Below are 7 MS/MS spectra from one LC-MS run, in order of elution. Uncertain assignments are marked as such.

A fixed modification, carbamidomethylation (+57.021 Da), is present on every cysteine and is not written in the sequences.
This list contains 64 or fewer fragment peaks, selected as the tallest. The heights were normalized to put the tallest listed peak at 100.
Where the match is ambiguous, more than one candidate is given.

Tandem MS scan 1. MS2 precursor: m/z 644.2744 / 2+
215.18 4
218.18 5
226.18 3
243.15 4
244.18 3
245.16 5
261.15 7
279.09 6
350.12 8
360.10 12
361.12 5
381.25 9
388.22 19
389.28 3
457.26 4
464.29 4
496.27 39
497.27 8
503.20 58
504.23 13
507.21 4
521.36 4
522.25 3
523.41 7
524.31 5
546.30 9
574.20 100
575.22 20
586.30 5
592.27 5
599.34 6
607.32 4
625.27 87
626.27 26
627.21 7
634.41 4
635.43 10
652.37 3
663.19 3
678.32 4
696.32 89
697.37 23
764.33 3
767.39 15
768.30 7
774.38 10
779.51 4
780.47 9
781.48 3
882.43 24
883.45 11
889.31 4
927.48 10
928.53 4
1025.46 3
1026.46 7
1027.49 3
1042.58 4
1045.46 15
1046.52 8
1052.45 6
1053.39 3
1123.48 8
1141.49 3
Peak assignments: 218.18 is y2+, 381.25 is y3+, 496.27 is y4+, 625.27 is y5+, 696.32 is y6+, 767.39 is y7+, 882.43 is y8+, 1045.46 is y9+, 523.41 is y9++, 243.15 is b2+, 521.36 is b4+, 592.27 is b5+, 663.19 is b6+, 607.32 is y5-H2O+, 678.32 is y6-H2O+, 388.22 is b3-H2O+, 503.20 is b4-H2O+, 574.20 is b5-H2O+, 774.38 is b7-H2O+, 889.31 is b8-H2O+, 1052.45 is b9-H2O+, 1123.48 is b10-H2O+, 215.18 is a2+, 764.33 is a7+, 635.43 is p-H2O++, 389.28 is b3-H2O+ 13C, 497.27 is y4+ 13C, 504.23 is b4-H2O+ 13C, 575.22 is b5-H2O+ 13C, 626.27 is y5+ 13C, 697.37 is y6+ 13C, 768.30 is y7+ 13C, 883.45 is y8+ 13C, 1046.52 is y9+ 13C, 1053.39 is b9-H2O+ 13C
Rank 1: EIM(+31.99)DAAEDYAK (highly likely, 90%)
Theoretical neutral mass: 1286.5336 Da

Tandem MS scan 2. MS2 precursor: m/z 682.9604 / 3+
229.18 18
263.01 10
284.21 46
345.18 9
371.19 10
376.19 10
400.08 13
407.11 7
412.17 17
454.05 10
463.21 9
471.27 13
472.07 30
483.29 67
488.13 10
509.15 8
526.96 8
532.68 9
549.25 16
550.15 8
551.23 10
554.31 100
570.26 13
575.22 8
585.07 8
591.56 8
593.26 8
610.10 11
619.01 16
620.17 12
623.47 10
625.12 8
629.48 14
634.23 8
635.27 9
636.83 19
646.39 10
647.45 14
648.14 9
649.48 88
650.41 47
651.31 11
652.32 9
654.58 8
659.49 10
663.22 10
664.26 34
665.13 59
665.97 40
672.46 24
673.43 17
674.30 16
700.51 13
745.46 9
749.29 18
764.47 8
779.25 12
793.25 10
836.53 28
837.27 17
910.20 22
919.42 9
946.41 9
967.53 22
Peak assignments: 649.48 is y5+, 764.47 is y6+, 749.29 is y12++, 793.25 is y13++, 910.20 is y15++, 967.53 is y16++, 229.18 is b2+, 376.19 is b3+, 463.21 is b4+, 664.26 is b6+, 779.25 is b7+, 646.39 is b6-H2O+, 836.53 is y14++ or b8+, 650.41 is y5+ 13C
Rank 1: IDM(+15.99)SSNN(+0.98)GCMRDPTLYR (more likely than not, 65%) / IDM(+15.99)SSN(+0.98)NGCMRDPTLYR (less likely, 5%)

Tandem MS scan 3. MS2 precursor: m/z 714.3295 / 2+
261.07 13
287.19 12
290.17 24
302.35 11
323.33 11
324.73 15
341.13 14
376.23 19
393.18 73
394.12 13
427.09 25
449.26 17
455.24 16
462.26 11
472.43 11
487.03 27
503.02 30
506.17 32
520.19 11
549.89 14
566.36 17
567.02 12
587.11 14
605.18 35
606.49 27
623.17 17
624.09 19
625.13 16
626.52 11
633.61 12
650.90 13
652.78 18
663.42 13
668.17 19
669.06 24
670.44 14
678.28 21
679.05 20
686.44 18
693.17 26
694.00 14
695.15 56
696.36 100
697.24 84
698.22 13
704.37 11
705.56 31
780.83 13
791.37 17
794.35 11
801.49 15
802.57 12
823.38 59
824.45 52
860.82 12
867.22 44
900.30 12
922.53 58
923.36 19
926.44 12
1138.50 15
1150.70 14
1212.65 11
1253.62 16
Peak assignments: 290.17 is y2+, 566.36 is y4+, 695.15 is y5+, 823.38 is y6+, 922.53 is y7+, 1150.70 is y9+, 393.18 is b3+, 506.17 is b4+, 605.18 is b5+, 1138.50 is b9+, 1253.62 is b10+, 678.28 is y5-NH3+, 261.07 is b2-NH3+, 705.56 is p-H2O++, 394.12 is b3+ 13C, 923.36 is y7+ 13C
Rank 1: M(+31.99)NDIVKEFEDR (highly likely, 90%)
Theoretical neutral mass: 1426.6398 Da

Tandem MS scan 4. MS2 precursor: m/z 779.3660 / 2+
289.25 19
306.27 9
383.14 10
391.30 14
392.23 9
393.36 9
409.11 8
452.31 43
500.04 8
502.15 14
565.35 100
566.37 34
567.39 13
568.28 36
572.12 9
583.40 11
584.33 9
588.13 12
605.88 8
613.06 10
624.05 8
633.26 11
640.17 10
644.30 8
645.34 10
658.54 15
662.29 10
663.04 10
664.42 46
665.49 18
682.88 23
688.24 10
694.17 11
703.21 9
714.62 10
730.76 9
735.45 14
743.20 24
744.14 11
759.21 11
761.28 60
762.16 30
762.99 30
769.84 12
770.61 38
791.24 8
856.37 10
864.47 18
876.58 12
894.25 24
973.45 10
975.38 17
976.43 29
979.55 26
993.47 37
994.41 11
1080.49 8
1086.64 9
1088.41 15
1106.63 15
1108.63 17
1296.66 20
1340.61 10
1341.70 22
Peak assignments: 289.25 is y2+, 452.31 is y3+, 565.35 is y4+, 664.42 is y5+, 864.47 is y7+, 979.55 is y8+, 1108.63 is y9+, 1296.66 is y11+, 694.17 is b6+, 894.25 is b8+, 993.47 is b9+, 1106.63 is b10+, 975.38 is b9-H2O+, 770.61 is p-H2O++, 566.37 is y4+ 13C, 665.49 is y5+ 13C, 994.41 is b9+ 13C
Rank 1: CTTSEDSLVLYNR (almost certain, 99%)
Theoretical neutral mass: 1556.7141 Da

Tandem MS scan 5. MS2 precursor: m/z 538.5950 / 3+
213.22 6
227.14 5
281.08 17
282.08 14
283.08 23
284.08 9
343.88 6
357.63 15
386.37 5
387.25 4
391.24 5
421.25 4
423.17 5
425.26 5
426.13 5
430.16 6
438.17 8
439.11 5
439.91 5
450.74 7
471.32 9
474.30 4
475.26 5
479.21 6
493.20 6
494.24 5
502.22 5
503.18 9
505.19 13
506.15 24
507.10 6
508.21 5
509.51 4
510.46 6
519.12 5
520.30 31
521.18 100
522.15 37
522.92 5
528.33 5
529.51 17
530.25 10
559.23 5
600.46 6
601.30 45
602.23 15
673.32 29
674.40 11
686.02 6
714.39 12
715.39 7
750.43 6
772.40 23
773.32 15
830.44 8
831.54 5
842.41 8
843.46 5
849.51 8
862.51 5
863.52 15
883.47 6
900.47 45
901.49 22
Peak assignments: 559.23 is y4+, 673.32 is y5+, 772.40 is y6+, 900.47 is y7+, 450.74 is y7++, 438.17 is b4+, 601.30 is b5+, 714.39 is b6+, 357.63 is b6++, 842.41 is b7+, 471.32 is b8++, 528.33 is b9++, 883.47 is y7-NH3+, 602.23 is b5+ 13C, 674.40 is y5+ 13C, 715.39 is b6+ 13C, 773.32 is y6+ 13C, 843.46 is b7+ 13C, 901.49 is y7+ 13C
Rank 1: HGN(+0.98)QYIQVNEPWK (more likely than not, 70%) / HGNQ(+0.98)YIQVNEPWK (less likely, 25%)

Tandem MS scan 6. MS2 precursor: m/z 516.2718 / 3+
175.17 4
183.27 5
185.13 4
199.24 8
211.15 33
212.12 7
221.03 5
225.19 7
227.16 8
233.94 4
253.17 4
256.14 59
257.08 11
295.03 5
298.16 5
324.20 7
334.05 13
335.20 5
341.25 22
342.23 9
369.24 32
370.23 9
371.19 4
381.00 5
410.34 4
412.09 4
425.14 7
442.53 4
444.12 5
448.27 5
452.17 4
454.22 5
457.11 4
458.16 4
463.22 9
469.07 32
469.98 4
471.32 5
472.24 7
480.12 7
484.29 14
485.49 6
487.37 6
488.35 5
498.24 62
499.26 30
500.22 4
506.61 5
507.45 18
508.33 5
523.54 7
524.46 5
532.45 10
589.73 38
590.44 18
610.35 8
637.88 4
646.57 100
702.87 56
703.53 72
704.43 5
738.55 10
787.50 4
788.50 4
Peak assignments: 507.45 is y4+, 532.45 is y8++, 589.73 is y9++, 646.57 is y10++, 702.87 is y11++, 469.07 is y11+++, 738.55 is y12++, 256.14 is b3+, 369.24 is b4+, 484.29 is b5+, 341.25 is a4+, 370.23 is b4+ 13C, 485.49 is b5+ 13C, 508.33 is y4+ 13C
Rank 1: AALLN(+0.98)QHYQVNFK (more likely than not, 75%) / AALLNQHYQVN(+0.98)FK (less likely, 10%) / AALLNQHYQ(+0.98)VNFK (less likely, 5%)

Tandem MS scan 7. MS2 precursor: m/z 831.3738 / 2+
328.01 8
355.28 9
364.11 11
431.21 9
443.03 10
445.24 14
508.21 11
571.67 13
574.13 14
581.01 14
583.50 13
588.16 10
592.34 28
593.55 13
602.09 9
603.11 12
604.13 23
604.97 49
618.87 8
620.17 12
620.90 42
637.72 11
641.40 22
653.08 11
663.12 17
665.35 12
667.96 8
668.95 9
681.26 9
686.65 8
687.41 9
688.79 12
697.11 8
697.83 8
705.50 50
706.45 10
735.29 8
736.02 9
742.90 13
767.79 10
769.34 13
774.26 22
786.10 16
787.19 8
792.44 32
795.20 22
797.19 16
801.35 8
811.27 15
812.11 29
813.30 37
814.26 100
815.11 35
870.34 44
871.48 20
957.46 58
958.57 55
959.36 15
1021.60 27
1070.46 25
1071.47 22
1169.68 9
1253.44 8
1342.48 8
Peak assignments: 870.34 is y7+, 957.46 is y8+, 1070.46 is y9+, 1169.68 is y10+, 364.11 is b3+, 592.34 is b5+, 705.50 is b6+, 792.44 is b7+, 687.41 is b6-H2O+, 706.45 is b6+ 13C
Rank 1: DFTEVLSPN(+0.98)M(+15.99)YNSK (less likely, 35%) / DFTEVLSPNM(+15.99)YN(+0.98)SK (less likely, 35%)

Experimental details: Source species: Homo sapiens. Experimental condition: strain: HEK293T; material: cells (anti-Flag affinity purification eluate); treatment: bait: Flag-tagged IARS1 construct; extract: anti-Flag immunoprecipitation, in-gel trypsin digest. The peptides come from proteins digested with trypsin. Spectrometer: Orbitrap Fusion Lumos. Fragments were measured at unit resolution, so match them within 0.5 m/z.